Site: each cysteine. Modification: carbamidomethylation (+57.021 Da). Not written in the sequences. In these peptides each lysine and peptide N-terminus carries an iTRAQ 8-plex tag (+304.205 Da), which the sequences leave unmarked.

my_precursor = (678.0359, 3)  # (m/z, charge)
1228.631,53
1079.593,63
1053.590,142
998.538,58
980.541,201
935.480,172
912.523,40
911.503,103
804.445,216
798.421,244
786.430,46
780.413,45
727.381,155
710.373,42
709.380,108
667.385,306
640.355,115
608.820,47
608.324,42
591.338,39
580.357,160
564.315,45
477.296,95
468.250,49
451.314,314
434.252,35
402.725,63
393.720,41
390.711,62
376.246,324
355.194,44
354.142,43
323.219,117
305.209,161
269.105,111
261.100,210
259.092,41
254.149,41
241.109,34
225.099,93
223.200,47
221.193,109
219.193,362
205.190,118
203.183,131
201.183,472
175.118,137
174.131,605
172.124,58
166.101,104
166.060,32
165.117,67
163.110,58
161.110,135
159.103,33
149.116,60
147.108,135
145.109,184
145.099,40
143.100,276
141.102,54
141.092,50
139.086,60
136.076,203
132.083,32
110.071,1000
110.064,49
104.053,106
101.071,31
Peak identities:
110.071: imm(H)
376.246: b1
451.314: y1
667.385: y3
798.421: b5
804.445: y4
136.076: imm(Y)
935.480: y5
305.209: whole tag
580.357: y2
727.381: b4
640.355: b3
269.105: int(MH)
709.380: b4-H2O
104.053: imm(M)
911.503: b6
477.296: b2
1079.593: b8-H2O
402.725: y4²⁺
998.538: b7
1228.631: b9
468.250: y5²⁺
786.430: y4-H2O
780.413: b5-H2O
393.720: y4-H2O²⁺
241.109: int(MH-CO)
ID: ATYSALSVMHSEK
Estimated confidence: secure
Alternatives: none close
Calculated mass: 2031.0920 Da; Intensity explained: 48%; Bonds covered: 12 of 12; Taxon: Ctenopharyngodon idella; Measured neutral mass: 2031.086 Da

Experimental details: Digested with trypsin. The experiment used Q Exactive as its mass spectrometer.